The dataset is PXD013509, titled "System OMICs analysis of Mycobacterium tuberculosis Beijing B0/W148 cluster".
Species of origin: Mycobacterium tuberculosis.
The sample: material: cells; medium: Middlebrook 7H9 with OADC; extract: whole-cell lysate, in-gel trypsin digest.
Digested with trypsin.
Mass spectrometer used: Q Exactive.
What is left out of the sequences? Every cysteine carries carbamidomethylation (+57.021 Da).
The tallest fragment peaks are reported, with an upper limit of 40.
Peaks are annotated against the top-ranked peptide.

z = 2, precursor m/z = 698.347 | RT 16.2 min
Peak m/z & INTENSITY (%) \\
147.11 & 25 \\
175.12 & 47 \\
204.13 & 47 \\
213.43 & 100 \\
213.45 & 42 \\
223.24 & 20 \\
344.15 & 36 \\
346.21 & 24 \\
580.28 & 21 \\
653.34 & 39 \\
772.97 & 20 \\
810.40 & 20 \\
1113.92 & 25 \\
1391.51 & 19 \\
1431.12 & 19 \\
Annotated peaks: {"147.11": "y1", "204.13": "y2", "344.15": "b3", "346.21": "y4", "580.28": "b5"}
Top candidate: IDDVHQGEGVAAGK (90%)
Explained intensity: 30%
Bond coverage: 5 of 13
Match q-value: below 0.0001